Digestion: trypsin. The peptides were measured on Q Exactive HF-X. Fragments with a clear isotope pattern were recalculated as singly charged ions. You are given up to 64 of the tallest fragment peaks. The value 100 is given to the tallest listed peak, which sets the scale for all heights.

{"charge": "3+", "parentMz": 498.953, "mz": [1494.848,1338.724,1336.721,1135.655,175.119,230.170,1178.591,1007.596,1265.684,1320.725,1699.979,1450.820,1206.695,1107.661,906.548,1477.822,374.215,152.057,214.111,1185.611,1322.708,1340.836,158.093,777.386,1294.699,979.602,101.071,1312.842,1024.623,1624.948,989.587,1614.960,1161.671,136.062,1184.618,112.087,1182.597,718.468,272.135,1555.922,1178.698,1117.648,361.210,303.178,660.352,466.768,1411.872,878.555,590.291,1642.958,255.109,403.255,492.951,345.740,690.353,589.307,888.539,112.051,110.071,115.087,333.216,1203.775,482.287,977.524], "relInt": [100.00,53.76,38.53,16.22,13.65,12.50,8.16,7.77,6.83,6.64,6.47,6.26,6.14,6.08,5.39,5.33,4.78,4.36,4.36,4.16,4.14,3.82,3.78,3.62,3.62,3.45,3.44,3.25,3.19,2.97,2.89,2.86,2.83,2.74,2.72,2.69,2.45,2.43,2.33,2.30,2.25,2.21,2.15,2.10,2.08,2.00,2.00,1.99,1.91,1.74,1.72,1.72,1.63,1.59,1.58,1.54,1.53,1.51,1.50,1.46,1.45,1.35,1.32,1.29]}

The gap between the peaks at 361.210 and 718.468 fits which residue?
The step is 357.258; lysine (K) with a TMT 6/10/11-plex tag has residue mass 357.258 and matches it.

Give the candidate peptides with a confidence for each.
[TMT6plex]-MK[TMT6plex]STTQANR
Match probability: 0.99

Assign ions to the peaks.
imm Q at 101.071, imm R-NH3 at 112.087, y1-NH3 at 158.093, y1 at 175.119, whole tag at 230.170, y2-NH3 at 272.135, a1 at 333.216, b1 at 361.210, b3^2+ at 403.255, p-H2O^3+ at 492.951, y5 at 589.307, y6 at 690.353, b2 at 718.468, y7 at 777.386, a4 at 878.555, b4-H2O at 888.539, b4 at 906.548, a5 at 979.602, b5-H2O at 989.587, b5 at 1007.596, a6 at 1107.661, b6-H2O at 1117.648, b6 at 1135.655, a7 at 1178.698, b7 at 1206.695, b8 at 1320.725, p at 1494.848

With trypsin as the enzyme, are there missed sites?
1 missed: after K2.

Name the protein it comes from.
General transcription factor II-I (GTF2I, P78347), residues 93 to 101.

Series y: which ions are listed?
y1, y5, y6 and y7.

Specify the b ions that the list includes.
b1, b2, b3, b4, b5, b6, b7 and b8.